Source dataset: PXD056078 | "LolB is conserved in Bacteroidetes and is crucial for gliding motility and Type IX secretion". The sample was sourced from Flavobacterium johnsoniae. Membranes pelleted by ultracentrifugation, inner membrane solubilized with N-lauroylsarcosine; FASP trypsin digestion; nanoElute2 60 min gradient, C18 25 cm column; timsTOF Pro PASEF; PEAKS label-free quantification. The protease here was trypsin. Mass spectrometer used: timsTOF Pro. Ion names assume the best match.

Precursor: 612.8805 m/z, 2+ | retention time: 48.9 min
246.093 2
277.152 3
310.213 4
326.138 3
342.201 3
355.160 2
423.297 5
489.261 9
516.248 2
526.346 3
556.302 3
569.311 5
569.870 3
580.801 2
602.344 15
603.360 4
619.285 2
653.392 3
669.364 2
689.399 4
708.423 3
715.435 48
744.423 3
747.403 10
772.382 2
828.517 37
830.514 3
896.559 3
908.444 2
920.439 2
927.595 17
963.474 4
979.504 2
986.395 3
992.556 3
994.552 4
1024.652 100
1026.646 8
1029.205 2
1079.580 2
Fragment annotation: 489.261 is y5 | 602.344 is y6 +I | 715.435 is y7 +L | 828.517 is y8 +I | 927.595 is y9 +V | 1024.652 is y10 +P | 310.213 is int(LPV) | 342.201 is int(LID) | 423.297 is int(LPVI)
Plausible peptides: {"SLPVILIDGGLK": "99%"}
Modified residues: none | Formula: C57H101N13O16 | Theoretical neutral mass: 1223.7489 Da | Intensity explained: 71% | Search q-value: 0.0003 | Protein match: ATP synthase subunit a (atpB, A0A1J7CS62) | Species: Flavobacterium johnsoniae | Observed mass: 1223.746 Da | Order taken from the database: S1-L2, D8-K12